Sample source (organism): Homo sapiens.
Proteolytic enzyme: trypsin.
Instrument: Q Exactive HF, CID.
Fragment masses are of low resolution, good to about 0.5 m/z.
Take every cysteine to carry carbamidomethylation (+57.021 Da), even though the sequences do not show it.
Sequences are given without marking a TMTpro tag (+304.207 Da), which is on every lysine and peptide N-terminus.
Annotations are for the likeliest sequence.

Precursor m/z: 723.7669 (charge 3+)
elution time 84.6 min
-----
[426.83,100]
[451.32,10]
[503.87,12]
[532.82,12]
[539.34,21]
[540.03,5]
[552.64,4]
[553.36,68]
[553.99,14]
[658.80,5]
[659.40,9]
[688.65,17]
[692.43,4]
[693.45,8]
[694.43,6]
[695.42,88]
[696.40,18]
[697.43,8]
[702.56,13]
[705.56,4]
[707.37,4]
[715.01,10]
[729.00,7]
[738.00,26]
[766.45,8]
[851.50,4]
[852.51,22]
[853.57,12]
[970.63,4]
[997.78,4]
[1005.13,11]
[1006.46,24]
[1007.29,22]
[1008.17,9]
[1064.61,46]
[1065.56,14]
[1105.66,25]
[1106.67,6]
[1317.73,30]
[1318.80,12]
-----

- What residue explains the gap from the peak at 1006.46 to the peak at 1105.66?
  Gap 99.20: valine (V), residue mass 99.07.

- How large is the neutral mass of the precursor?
  Taking the proton mass 1.00728 off the m/z and then multiplying by 3 gives 2168.279 Da.

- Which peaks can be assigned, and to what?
  451.32	y1
695.42	y3
766.45	y4
1064.61	y7
532.82	y7++
1317.73	y10
852.51	b2
426.83	b2++
1006.46	b4
503.87	b4++
1105.66	b5
553.36	b5++
658.80	b7++
702.56	b8++
738.00	b9++
693.45	b8-H2O++
729.00	b9-H2O++
696.40	y3 isotope
1065.56	y7 isotope
1106.67	b5 isotope
1318.80	y10 isotope

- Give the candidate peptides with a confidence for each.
  KDPGVPNSAPFK
Confidence: high